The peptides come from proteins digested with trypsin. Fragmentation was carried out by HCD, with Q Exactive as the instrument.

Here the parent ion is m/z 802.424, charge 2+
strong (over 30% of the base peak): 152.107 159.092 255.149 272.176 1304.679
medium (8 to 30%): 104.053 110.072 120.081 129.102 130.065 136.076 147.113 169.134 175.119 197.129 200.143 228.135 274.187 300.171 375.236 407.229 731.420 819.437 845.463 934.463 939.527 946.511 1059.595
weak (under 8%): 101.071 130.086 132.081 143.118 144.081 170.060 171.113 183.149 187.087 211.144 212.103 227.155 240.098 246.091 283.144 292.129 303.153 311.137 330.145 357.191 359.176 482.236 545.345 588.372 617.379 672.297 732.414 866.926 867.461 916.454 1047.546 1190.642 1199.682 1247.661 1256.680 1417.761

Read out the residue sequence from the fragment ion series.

A precursor at m/z 802.424 with charge 2+ means a neutral mass of 1602.833 Da.

We read the y series from the C-terminus, starting from water plus a proton (19.018):
y1 175.119: +156.101 = R
y2 274.187: +99.068 = V
y3 375.236: +101.049 = T
y? 545.345: +170.109 = a gap (could be A + V, or G + L/I, in either order)
y? 731.420: +186.075 = W
y? 845.463: +114.043 = N
y? 946.511: +101.048 = T
y? 1059.595: +113.084 = L/I
y? 1190.642: +131.047 = M
y? 1247.661: +57.019 = G
y? 1304.679: +57.018 = G
y? 1417.761: +113.082 = L/I
Whole peptide (MH+) minus the last y ion: 186.08 = W

Take a proton (1.007) as the start and read the b series from the N-terminus:
b2 300.171: +299.164 = a gap (could be L/I + W, in either order)
b3 357.191: +57.020 = G

Reading, N- to C-terminus: WLGGMLTNW[gap 170.109]TVR (unresolved stretches are given as masses). Any L could be I.

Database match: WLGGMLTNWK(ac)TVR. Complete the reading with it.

The gap of 170.109 is K(ac), calculated 170.106.
The whole peptide comes to 1602.834 Da, against 1602.833 measured.

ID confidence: fairly confident
Ion assignments:
- M immonium, 104.053
- K(ac) immonium, 143.118
- W immonium, 159.092
- y1, 175.119
- int. LGG, 228.135
- int. GGM, 246.091
- a2, 272.176
- y2, 274.187
- b2, 300.171
- b3, 357.191
- int. LGGM, 359.176
- y3, 375.236
- y4, 545.345
- y5, 731.420
- y6, 845.463
- y7, 946.511
- y8, 1059.595
- y9, 1190.642
- y10, 1247.661
- y11, 1304.679
- y12, 1417.761